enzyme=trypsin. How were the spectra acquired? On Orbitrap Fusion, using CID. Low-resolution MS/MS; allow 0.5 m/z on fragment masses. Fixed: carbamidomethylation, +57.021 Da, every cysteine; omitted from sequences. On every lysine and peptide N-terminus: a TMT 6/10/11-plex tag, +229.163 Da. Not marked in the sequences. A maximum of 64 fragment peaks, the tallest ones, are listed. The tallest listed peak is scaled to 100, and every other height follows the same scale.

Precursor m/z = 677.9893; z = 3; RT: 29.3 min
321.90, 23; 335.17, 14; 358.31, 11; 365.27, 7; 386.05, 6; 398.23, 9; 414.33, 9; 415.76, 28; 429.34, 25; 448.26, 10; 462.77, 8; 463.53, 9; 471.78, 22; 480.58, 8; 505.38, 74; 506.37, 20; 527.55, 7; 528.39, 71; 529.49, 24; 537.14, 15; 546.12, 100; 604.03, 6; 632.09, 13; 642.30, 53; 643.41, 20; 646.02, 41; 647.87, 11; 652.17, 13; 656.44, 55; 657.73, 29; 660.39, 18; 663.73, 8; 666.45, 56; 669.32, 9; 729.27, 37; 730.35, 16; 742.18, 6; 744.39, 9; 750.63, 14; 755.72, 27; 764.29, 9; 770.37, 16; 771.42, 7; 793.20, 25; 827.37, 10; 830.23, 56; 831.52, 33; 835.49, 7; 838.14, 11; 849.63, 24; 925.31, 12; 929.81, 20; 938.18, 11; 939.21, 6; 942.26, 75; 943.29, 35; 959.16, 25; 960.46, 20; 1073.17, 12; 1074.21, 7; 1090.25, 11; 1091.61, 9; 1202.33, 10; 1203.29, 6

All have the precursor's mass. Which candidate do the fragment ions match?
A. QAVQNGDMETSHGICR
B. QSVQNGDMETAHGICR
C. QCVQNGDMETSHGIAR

Candidate A.

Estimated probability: 99%
What each peak is: 335.17 (y2); 448.26 (y3); 505.38 (y4); 642.30 (y5); 321.90 (y5++); 729.27 (y6); 365.27 (y6++); 830.23 (y7); 480.58 (y8++); 546.12 (y9++); 632.09 (y11++); 838.14 (y15++); 358.31 (b1); 429.34 (b2); 528.39 (b3); 656.44 (b4); 770.37 (b5); 827.37 (b6); 652.17 (b10++); 764.29 (b12++); 849.63 (b14++); 929.81 (b15++); 415.76 (y7++ or y11-H2O+++); 506.37 (y4 M+1); 529.49 (b3 M+1); 643.41 (y5 M+1); 730.35 (y6 M+1); 771.42 (b5 M+1)